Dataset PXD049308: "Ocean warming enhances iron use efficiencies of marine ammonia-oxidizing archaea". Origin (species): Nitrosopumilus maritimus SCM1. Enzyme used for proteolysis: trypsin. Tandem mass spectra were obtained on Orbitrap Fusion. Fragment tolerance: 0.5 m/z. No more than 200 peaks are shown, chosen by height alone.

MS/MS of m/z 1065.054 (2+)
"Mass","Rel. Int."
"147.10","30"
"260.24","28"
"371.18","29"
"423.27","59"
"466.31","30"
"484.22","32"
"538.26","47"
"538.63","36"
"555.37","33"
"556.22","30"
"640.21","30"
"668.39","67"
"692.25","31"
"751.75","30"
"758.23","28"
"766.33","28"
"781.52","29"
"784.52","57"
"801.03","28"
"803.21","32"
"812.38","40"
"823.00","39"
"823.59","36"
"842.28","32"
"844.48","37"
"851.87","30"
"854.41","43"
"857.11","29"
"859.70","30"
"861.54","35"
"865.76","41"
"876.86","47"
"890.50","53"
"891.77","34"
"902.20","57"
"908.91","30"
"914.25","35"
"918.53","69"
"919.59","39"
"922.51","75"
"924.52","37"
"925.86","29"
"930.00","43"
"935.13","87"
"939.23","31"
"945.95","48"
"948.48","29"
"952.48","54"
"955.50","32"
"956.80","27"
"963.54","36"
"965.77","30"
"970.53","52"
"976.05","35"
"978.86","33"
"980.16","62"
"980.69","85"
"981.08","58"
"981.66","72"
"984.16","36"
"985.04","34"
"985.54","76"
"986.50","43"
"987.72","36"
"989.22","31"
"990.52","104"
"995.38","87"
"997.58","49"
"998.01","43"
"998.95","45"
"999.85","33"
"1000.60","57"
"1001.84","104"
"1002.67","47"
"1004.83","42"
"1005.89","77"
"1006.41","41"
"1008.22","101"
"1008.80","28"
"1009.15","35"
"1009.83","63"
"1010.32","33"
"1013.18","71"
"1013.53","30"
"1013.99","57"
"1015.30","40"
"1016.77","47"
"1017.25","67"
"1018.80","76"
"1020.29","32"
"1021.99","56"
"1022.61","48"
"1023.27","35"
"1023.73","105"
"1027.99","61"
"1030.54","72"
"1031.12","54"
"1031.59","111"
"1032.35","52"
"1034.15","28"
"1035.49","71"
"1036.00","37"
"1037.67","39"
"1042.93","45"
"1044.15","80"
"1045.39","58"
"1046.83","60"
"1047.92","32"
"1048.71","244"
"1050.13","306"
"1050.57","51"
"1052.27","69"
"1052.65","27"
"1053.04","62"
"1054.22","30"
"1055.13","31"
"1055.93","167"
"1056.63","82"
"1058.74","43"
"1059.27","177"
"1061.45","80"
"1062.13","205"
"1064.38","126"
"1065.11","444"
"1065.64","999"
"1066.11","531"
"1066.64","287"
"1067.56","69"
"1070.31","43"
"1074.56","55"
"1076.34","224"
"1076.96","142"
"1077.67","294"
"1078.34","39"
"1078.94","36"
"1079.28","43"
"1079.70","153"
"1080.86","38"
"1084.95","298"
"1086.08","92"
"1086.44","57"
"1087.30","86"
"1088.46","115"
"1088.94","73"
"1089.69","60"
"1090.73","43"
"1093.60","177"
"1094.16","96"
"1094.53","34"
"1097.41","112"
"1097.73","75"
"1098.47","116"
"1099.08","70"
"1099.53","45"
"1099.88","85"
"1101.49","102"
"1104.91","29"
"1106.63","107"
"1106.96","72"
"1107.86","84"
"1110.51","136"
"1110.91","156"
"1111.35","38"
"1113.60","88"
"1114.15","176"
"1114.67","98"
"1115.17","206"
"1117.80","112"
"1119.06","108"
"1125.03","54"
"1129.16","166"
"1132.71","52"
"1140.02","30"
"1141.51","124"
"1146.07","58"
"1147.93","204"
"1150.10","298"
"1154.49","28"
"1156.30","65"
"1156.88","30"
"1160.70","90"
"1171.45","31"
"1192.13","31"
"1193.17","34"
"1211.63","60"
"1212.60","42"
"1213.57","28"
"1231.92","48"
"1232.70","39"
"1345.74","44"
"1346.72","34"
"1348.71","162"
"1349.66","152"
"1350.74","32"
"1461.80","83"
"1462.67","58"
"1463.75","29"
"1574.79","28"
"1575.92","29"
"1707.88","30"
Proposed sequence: IGPTDALLHLSQVMDDYLK
Certainty: 90%
Mods: none
Explained intensity: 11%
Backbone bonds with an ion: 11 of 18
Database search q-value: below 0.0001
Measured neutral mass: 2128.093 Da
Stretches of unproven order: I1-D5, S11-V13, M14-D15
Peaks accounted for: 147.10 is y_1 +K; 260.24 is y_2 +L; 423.27 is y_3 +Y; 538.26 is y_4 +D; 784.52 is y_6 +MD; 1098.47 is y_9 +SQV; 1211.63 is y_10 +L; 1348.71 is y_11 +H; 1461.80 is y_12 +L; 1574.79 is y_13 +L; 484.22 is b_5; 555.37 is b_6 +A; 668.39 is b_7 +L; 781.52 is b_8 +L; 918.53 is b_9 +H; 1031.59 is b_10 +L; 1345.74 is b_13 +SQV; 466.31 is b_5-H2O; 1013.53 is b_10-H2O; 1055.93 is p-H2O²⁺; 919.59 is b_9 iso1; 1212.60 is y_10 iso1; 1346.72 is b_13 iso1; 1349.66 is y_11 iso1; 1462.67 is y_12 iso1; 1575.92 is y_13 iso1